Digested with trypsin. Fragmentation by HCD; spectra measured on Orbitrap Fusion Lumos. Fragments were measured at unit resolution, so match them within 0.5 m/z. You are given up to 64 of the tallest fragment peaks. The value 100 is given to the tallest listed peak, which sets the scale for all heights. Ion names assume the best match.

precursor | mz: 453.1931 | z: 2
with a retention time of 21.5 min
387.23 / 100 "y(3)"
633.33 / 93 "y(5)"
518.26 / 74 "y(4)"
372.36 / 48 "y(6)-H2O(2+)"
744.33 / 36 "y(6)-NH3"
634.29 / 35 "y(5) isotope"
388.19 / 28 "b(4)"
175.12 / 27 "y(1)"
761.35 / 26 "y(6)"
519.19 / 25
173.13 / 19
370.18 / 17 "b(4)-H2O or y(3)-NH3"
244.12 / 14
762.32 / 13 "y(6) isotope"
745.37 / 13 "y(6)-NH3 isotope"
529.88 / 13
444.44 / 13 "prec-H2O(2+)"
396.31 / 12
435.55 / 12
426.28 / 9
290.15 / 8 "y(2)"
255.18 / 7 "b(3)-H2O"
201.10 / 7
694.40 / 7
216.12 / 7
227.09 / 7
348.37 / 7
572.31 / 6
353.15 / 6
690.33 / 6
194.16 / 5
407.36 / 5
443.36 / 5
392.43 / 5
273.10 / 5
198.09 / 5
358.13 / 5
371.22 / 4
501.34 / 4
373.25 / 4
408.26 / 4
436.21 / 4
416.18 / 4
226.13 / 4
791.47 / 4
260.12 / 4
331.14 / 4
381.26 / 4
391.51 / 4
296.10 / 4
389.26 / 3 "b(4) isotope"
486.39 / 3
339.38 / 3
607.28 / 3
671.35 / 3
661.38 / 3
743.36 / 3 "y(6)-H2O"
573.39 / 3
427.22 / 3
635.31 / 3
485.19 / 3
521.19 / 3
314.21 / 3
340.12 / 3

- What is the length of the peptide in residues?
  Residues: 8.

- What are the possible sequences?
  * GSQDMPDR (prob. 99%)

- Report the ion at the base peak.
  m/z 387.23 represents y(3), namely the last 3 residues (PDR), charge 1+.

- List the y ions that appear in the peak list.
  y1, y2, y3, y4, y5 and y6.